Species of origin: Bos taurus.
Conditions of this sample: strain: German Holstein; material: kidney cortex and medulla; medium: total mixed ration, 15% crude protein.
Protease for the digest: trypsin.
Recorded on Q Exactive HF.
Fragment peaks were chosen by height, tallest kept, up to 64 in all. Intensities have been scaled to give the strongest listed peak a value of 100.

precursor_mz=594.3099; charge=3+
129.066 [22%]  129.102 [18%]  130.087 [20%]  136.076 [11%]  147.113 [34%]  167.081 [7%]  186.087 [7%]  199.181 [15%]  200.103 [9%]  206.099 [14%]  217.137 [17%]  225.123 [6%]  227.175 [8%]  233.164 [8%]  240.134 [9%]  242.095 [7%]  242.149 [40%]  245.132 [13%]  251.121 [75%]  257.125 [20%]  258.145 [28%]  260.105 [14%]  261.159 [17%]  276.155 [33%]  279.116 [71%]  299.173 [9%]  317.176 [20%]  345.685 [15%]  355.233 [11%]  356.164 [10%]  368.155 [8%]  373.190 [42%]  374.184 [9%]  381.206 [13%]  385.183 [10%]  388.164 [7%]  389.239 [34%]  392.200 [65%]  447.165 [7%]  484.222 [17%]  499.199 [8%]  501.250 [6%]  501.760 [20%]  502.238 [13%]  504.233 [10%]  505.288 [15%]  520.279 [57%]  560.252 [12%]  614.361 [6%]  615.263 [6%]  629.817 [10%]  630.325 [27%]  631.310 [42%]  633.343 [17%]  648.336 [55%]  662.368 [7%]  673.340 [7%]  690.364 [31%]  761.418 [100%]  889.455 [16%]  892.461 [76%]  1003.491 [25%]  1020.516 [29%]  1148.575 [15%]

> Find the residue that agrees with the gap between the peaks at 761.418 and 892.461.
A gap of 131.043 fits methionine (M), residue mass 131.040.

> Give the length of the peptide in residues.
Number of residues: 15.

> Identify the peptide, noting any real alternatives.
MFLLQGAQMLQMLEK
Match confidence: confident, 99%

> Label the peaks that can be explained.
y6 = 761.418, y7 = 892.461, a2 = 251.121, b2 = 279.116, b3 = 392.200, y4 = 520.279, y5 = 648.336, QML internal = 373.190, y5-NH3 = 631.310, LQ internal = 242.149, y1 = 147.113, y3 = 389.239, y2 = 276.155, b6 = 690.364, y2-H2O = 258.145, y5-H2O = 630.325, GA internal = 129.066, QGA internal = 257.125, y8-H2O++ = 501.760, y1-NH3 = 130.087, y1-H2O = 129.102, b5 = 633.343, ML-CO internal = 217.137, FL internal = 261.159, b8 = 889.455, b4 = 505.288, LL-CO internal = 199.181, y10 = 1148.575, QM internal = 260.105, ML internal = 245.132, LLQ internal = 355.233, MLQM internal = 504.233, QGAQ internal = 385.183, y11-H2O++ = 629.817, AQ internal = 200.103, LQG internal = 299.173, b3-H2O = 374.184, FL-CO internal = 233.164, LL internal = 227.175, b6-NH3 = 673.340, GAQM internal = 388.164, a6 = 662.368, QG internal = 186.087, QMLQ internal = 501.250

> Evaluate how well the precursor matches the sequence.
The m/z calculates to 594.3101, so the error is -0.4 ppm.

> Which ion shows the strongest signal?
The peak at m/z 761.418 belongs to y6, i.e. the last 6 residues (LQMLEK), charge 1+.

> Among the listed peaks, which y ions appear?
y1, y2, y3, y4, y5, y6, y7 and y10.